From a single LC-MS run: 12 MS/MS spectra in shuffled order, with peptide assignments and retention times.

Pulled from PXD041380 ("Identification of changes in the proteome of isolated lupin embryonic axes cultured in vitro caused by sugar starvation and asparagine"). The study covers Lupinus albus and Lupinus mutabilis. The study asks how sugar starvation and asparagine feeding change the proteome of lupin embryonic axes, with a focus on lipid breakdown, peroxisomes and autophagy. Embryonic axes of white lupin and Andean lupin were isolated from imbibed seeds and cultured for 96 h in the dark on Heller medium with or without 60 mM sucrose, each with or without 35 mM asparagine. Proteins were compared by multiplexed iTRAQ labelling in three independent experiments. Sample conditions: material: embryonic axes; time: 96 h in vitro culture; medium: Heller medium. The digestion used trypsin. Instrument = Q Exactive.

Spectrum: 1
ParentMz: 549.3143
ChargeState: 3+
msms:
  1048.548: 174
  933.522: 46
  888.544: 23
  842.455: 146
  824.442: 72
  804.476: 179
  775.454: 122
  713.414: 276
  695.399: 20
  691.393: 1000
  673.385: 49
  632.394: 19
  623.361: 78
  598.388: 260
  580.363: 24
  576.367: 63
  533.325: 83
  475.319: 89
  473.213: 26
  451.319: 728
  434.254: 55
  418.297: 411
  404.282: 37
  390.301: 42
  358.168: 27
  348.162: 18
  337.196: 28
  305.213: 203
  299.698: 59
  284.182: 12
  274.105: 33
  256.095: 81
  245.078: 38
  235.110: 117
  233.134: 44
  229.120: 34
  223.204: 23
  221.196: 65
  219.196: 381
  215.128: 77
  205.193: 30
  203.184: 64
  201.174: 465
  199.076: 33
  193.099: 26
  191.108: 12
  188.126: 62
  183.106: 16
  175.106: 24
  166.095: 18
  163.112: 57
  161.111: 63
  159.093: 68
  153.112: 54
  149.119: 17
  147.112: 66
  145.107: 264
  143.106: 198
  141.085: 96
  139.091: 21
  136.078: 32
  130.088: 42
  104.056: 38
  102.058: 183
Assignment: (+304.21)-IGTDIEDFK(+304.21) (0.99)
Ions assigned: y(1) +K(+304.21) at 451.319, y(2) +F at 598.388, y(2)++ at 299.698, y(3) +D at 713.414, y(4) +E at 842.455, b(1) +(+304.21)-I at 418.297, b(2) +G at 475.319, b(3) +T at 576.367, b(4) +D at 691.393, b(5) +I at 804.476, b(6) +E at 933.522, b(7) +D at 1048.548, y(3)-H2O at 695.399, y(4)-H2O at 824.442, b(4)-H2O at 673.385, a(1) at 390.301, internal DI at 229.120, internal ED at 245.078, internal GTD-H2O at 256.095, internal GTD at 274.105, intact tag at 305.213
Elution time: 87.6 minutes

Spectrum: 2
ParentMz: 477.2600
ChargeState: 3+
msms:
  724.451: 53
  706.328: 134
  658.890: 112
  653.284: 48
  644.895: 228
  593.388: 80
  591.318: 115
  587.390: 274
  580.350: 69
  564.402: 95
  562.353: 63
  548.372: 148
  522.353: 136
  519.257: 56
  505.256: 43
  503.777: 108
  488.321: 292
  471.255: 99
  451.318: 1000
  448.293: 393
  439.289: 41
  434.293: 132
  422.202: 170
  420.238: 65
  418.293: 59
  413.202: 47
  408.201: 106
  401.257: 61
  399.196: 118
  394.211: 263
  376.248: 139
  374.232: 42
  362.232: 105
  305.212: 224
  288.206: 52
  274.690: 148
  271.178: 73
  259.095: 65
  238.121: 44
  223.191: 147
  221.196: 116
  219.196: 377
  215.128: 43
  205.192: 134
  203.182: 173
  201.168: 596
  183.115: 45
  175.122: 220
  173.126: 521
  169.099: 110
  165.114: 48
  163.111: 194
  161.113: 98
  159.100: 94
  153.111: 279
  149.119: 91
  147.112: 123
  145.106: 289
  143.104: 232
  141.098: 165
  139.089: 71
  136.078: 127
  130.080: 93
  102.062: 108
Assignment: (+304.21)-GNDDHVSIIR (0.99)
Ions assigned: y(1) +R at 175.122, y(2) +I at 288.206, y(4) +SI at 488.321, y(5) +V at 587.390, y(6) +H at 724.451, y(7)++ +D at 420.238, b(1) +(+304.21)-G at 362.232, b(4) +NDD at 706.328, b(5)++ +H at 422.202, y(2)-NH3 at 271.178, precursor-H2O+++ at 471.255, intact tag at 305.212
Elution time: 27.8 minutes

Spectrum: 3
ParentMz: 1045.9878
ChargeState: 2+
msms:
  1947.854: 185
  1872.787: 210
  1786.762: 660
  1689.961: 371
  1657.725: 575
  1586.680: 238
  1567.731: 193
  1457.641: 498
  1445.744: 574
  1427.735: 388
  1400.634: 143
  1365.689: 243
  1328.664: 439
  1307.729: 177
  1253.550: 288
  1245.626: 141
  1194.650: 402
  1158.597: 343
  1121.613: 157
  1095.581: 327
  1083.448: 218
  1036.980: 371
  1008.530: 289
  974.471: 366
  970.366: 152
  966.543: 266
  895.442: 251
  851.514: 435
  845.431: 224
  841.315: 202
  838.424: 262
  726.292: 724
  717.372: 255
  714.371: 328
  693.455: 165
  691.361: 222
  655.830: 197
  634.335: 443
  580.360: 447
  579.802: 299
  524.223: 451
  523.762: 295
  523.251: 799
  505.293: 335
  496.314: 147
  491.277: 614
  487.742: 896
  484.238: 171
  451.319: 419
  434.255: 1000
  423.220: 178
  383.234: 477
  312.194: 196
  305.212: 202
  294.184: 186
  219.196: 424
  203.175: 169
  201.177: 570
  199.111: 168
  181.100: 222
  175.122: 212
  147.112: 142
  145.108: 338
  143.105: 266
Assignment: (+304.21)-EAEGFGIIEDSDSLC(+45.99)R (0.99)
Ions assigned: y(1) +R at 175.122, y(4) +SLC(+45.99) at 524.223, y(6) +SD at 726.292, y(7) +D at 841.315, y(8) +E at 970.366, y(9) +I at 1083.448, y(11) +GI at 1253.550, y(12) +F at 1400.634, y(13) +G at 1457.641, y(14) +E at 1586.680, y(15) +A at 1657.725, b(1) +(+304.21)-E at 434.255, b(2) +A at 505.293, b(3) +E at 634.335, b(4) +G at 691.361, b(5) +F at 838.424, b(6) +G at 895.442, b(7) +I at 1008.530, b(8) +I at 1121.613, b(10) +ED at 1365.689, b(12) +SD at 1567.731, precursor-H2O++ at 1036.980, intact tag at 305.212
Elution time: 133.4 minutes

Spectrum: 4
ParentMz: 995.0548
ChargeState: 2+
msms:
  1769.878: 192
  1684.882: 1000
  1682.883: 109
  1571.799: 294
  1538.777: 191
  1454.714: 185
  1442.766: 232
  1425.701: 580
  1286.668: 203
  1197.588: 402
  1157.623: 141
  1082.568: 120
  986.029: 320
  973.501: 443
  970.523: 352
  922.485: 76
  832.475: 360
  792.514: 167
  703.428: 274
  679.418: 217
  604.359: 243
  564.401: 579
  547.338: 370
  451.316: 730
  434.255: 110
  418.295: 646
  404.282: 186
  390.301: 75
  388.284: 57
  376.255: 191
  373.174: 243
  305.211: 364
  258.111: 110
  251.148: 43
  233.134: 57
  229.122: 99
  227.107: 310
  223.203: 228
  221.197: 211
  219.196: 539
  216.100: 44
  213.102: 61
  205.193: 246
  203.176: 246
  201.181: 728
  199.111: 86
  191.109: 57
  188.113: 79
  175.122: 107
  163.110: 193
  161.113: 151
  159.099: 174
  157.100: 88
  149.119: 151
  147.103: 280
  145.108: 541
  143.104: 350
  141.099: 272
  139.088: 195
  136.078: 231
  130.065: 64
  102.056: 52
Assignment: (+304.21)-LEGVESYDIDLK(+304.21) (0.99)
Ions assigned: y(1) +K(+304.21) at 451.316, y(2) +L at 564.401, y(3) +D at 679.418, y(4) +I at 792.514, y(7) +SYD at 1157.623, y(8) +E at 1286.668, y(10) +GV at 1442.766, y(11) +E at 1571.799, b(1) +(+304.21)-L at 418.295, b(2) +E at 547.338, b(3) +G at 604.359, b(4) +V at 703.428, b(5) +E at 832.475, b(7) +SY at 1082.568, b(8) +D at 1197.588, b(10) +ID at 1425.701, b(11) +L at 1538.777, a(1) at 390.301, internal GVES at 373.174, imm. E at 102.056, imm. Y at 136.078, intact tag at 305.211
Elution time: 104.8 minutes

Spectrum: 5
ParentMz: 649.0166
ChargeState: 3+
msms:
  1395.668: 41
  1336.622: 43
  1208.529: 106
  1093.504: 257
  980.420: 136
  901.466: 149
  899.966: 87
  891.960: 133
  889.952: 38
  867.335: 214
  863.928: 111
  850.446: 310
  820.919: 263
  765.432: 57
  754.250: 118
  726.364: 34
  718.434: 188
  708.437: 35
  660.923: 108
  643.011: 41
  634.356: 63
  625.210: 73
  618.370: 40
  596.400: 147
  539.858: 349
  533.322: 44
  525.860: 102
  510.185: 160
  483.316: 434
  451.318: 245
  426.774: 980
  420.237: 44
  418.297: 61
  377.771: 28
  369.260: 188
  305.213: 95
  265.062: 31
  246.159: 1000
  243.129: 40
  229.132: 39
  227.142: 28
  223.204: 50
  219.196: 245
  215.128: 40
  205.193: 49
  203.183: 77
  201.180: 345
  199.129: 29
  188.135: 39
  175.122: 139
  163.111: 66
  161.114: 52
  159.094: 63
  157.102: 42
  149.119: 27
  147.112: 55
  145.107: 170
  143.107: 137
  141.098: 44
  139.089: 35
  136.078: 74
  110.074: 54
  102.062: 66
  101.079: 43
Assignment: (+304.21)-K(+304.21)DLIIEDC(+45.99)DAR (0.99)
Ions assigned: y(1) +R at 175.122, y(2) +A at 246.159, y(4) +C(+45.99)D at 510.185, y(5) +D at 625.210, y(6) +E at 754.250, y(7) +I at 867.335, y(8) +I at 980.420, y(9) +L at 1093.504, y(10) +D at 1208.529, b(1)++ +(+304.21)-K(+304.21) at 369.260, b(2)++ +D at 426.774, b(3)++ +L at 483.316, b(4)++ +I at 539.858, b(5)++ +I at 596.400, b(6)++ +E at 660.923, b(7)++ +D at 718.434, b(9)++ +C(+45.99)D at 850.446, y(2)-NH3 at 229.132, precursor-H2O+++ at 643.011, intact tag at 305.213
Elution time: 90.2 minutes

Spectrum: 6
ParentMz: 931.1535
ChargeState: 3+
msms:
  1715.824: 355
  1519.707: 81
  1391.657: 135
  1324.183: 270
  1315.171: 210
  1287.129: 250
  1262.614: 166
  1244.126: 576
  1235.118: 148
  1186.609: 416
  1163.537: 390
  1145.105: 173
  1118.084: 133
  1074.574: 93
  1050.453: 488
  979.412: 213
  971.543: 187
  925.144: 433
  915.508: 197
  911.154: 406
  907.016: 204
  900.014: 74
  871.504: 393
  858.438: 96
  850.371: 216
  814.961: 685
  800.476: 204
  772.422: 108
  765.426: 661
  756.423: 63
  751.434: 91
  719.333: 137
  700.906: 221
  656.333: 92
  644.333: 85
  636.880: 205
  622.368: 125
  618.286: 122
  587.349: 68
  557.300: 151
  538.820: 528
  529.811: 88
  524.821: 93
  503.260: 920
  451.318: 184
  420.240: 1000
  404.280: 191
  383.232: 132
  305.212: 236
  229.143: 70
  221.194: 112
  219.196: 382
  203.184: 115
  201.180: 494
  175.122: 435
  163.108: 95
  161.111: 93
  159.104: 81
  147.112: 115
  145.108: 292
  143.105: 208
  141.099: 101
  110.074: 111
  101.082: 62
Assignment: (+304.21)-DHSK(+304.21)PVQEVIAEMTDGGVDR (0.99)
Ions assigned: y(1) +R at 175.122, y(5) at 503.260, y(6) +D at 618.286, y(7) +T at 719.333, y(8) +M at 850.371, y(9) +E at 979.412, y(10) +A at 1050.453, y(11) +I at 1163.537, y(12) +V at 1262.614, y(13) +E at 1391.657, y(14) +Q at 1519.707, y(16) +PV at 1715.824, y(17)++ +K(+304.21) at 1074.574, y(18)++ +S at 1118.084, y(19)++ +H at 1186.609, b(1) +(+304.21)-D at 420.240, b(2) +H at 557.300, b(3) +S at 644.333, b(4)++ +K(+304.21) at 538.820, b(5)++ +P at 587.349, b(6)++ +V at 636.880, b(7)++ +Q at 700.906, b(8)++ +E at 765.426, b(9)++ +V at 814.961, b(10)++ +I at 871.504, b(11)++ +A at 907.016, b(12)++ +E at 971.543, b(15)++ +MTD at 1145.105, b(4)-H2O++ at 529.811, b(8)-H2O++ at 756.423, precursor-H2O+++ at 925.144, imm. H at 110.074, intact tag at 305.212
Elution time: 97.1 minutes

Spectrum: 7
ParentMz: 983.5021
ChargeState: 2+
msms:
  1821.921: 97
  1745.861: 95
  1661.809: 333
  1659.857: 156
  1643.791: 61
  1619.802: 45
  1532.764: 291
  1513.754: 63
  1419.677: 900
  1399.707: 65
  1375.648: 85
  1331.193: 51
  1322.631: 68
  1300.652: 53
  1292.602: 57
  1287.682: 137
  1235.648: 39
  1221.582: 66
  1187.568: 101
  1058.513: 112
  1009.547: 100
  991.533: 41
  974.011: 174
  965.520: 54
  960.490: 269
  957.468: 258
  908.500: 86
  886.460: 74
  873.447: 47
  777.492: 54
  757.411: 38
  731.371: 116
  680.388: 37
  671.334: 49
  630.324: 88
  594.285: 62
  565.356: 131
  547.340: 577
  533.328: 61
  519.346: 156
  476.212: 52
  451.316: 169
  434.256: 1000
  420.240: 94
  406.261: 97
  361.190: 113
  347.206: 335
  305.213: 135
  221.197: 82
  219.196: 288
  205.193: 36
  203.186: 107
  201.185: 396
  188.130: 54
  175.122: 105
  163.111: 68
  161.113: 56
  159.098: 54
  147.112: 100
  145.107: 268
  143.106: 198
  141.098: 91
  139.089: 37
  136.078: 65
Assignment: (+304.21)-ELPTYTPETPADATR (0.99)
Ions assigned: y(1) +R at 175.122, y(3) +AT at 347.206, y(6) +PAD at 630.324, y(7) +T at 731.371, y(9) +PE at 957.468, y(10) +T at 1058.513, y(11) +Y at 1221.582, y(12) +T at 1322.631, y(13) +P at 1419.677, y(14) +L at 1532.764, b(1) +(+304.21)-E at 434.256, b(2) +L at 547.340, b(5) +PTY at 908.500, b(6) +T at 1009.547, b(8) +PE at 1235.648, b(12) at 1619.802, b(6)-H2O at 991.533, a(1) at 406.261, a(2) at 519.346, imm. Y at 136.078, intact tag at 305.213
Elution time: 67.2 minutes

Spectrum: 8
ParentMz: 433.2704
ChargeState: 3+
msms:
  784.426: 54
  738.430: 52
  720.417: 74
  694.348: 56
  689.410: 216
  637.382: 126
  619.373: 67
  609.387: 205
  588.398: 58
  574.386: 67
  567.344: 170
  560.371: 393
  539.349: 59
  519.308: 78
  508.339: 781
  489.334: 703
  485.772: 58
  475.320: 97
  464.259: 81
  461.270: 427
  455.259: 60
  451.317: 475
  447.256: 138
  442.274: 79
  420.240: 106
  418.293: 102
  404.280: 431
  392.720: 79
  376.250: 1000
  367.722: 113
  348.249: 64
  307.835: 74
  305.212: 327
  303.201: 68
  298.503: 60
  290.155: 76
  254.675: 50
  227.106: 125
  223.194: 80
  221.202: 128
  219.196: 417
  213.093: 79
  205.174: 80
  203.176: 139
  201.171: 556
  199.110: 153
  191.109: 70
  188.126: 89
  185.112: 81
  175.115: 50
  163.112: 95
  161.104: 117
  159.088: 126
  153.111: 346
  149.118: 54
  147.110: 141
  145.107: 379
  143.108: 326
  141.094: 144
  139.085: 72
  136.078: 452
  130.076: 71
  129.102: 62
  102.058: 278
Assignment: (+304.21)-ALAETGK(+304.21) (0.98)
Ions assigned: y(1) +K(+304.21) at 451.317, y(2) +G at 508.339, y(2)++ at 254.675, y(3) +T at 609.387, y(4) +E at 738.430, b(1) +(+304.21)-A at 376.250, b(2) +L at 489.334, b(3) +A at 560.371, b(4) +E at 689.410, y(4)-H2O at 720.417, intact tag at 305.212
Elution time: 31.2 minutes

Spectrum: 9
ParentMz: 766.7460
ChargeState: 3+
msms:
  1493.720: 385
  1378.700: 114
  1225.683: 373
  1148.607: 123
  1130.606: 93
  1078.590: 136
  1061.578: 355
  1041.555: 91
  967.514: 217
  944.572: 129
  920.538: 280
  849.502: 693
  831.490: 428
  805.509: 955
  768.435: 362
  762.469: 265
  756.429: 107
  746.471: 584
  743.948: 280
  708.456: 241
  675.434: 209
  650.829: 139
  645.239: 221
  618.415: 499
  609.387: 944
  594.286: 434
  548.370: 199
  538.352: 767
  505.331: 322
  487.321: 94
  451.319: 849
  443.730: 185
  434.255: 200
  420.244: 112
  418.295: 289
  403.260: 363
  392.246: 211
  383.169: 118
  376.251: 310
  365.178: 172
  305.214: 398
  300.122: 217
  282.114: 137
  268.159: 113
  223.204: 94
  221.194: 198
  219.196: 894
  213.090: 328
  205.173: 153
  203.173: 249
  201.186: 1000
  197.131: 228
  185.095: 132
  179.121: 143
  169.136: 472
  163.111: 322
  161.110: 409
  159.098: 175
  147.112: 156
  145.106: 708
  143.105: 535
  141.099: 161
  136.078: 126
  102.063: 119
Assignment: (+304.21)-SLLGSSPDSTEDPVASK(+304.21) (0.99)
Ions assigned: y(1) +K(+304.21) at 451.319, y(2) +S at 538.352, y(3) +A at 609.387, y(4) +V at 708.456, y(5) +P at 805.509, y(5)++ at 403.260, y(6) +D at 920.538, b(1) +(+304.21)-S at 392.246, b(2) +L at 505.331, b(3) +L at 618.415, b(4) +G at 675.434, b(5) +S at 762.469, b(6) +S at 849.502, b(8) +PD at 1061.578, b(9) +S at 1148.607, b(11) +TE at 1378.700, b(12) +D at 1493.720, b(2)-H2O at 487.321, b(6)-H2O at 831.490, b(9)-H2O at 1130.606, internal PD at 213.090, internal SPD at 300.122, internal PDSTED at 645.239, intact tag at 305.214
Elution time: 68.8 minutes

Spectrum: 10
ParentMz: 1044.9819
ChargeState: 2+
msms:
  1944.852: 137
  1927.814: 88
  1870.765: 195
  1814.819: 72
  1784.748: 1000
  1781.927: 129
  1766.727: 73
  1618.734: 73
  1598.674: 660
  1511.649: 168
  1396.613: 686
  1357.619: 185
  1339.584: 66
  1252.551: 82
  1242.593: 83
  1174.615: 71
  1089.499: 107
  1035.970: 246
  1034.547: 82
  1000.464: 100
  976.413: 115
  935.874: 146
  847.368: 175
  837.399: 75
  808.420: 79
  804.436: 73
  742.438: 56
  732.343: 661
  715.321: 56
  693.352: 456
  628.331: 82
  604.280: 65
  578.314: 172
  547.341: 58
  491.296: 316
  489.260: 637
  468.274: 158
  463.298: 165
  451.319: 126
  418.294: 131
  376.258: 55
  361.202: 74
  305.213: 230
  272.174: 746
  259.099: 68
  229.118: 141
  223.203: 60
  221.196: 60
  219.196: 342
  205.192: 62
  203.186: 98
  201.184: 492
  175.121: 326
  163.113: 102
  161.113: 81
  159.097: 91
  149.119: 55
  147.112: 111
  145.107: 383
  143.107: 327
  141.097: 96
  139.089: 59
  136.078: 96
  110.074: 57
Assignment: (+304.21)-WSDGSYLEDQDQWR (0.99)
Ions assigned: y(1) +R at 175.121, y(2) +W at 361.202, y(3) +Q at 489.260, y(4) +D at 604.280, y(5) +Q at 732.343, y(6) +D at 847.368, y(7) +E at 976.413, y(8) +L at 1089.499, y(9) +Y at 1252.551, y(10) +S at 1339.584, y(11) +G at 1396.613, y(12) +D at 1511.649, y(13) +S at 1598.674, b(1) +(+304.21)-W at 491.296, b(2) +S at 578.314, b(3) +D at 693.352, b(5) +GS at 837.399, b(6) +Y at 1000.464, b(8) +LE at 1242.593, b(9) +D at 1357.619, y(5)-NH3 at 715.321, a(1) at 463.298, precursor-H2O++ at 1035.970, imm. Y at 136.078, intact tag at 305.213
Elution time: 97.3 minutes

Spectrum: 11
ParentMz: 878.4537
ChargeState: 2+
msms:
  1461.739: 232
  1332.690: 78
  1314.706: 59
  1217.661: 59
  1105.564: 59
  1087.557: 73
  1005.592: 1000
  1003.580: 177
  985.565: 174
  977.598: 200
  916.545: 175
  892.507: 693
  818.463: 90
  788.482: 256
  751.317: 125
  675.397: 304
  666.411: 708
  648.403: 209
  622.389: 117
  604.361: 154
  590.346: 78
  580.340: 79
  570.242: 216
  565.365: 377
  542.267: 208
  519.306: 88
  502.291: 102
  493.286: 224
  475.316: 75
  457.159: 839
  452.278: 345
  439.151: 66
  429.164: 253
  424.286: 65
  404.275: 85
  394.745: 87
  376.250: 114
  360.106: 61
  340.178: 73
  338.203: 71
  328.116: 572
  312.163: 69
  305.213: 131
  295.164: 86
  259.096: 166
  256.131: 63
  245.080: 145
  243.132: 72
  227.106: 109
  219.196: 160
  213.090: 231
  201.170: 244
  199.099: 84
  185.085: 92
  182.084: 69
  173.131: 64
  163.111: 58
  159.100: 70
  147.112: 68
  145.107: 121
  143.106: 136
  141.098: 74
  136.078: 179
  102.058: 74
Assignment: (+304.21)-FLTPEIPDDEIY (0.99)
Ions assigned: y(2) +IY at 295.164, y(6) at 751.317, b(1) +(+304.21)-F at 452.278, b(2) +L at 565.365, b(3) +T at 666.411, b(5) +PE at 892.507, b(6) +I at 1005.592, b(8) +PD at 1217.661, b(9) +D at 1332.690, b(10) +E at 1461.739, b(3)-H2O at 648.403, a(1) at 424.286, a(6) at 977.598, internal DDE at 360.106, internal PDDE at 457.159, internal PDDEI at 570.242, intact tag at 305.213
Elution time: 142.6 minutes

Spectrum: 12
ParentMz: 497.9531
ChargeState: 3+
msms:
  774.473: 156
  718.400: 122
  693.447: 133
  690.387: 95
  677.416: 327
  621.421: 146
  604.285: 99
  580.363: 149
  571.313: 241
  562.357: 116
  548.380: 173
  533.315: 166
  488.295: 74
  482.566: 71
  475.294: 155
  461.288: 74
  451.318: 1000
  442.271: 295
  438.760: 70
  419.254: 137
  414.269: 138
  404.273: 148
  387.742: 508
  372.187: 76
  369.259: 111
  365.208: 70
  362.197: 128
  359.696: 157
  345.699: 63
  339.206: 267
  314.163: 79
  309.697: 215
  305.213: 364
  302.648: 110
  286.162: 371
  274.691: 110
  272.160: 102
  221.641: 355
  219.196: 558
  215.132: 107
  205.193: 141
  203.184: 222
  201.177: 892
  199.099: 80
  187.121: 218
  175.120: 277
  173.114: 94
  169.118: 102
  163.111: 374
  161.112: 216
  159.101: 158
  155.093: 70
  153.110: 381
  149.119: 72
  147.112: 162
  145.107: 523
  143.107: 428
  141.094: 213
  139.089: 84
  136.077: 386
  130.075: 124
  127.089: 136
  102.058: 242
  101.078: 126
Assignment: (+304.21)-HEFPPEK(+304.21) (0.99)
Ions assigned: y(1) +K(+304.21) at 451.318, y(2) +E at 580.363, y(3) +P at 677.416, y(3)++ at 339.206, y(4) +P at 774.473, y(4)++ at 387.742, b(1) +(+304.21)-H at 442.271, b(1)++ at 221.641, b(2) +E at 571.313, b(2)++ at 286.162, b(3)++ +F at 359.696, y(2)-H2O at 562.357, a(1) at 414.269, a(3) at 690.387, intact tag at 305.213
Elution time: 28.4 minutes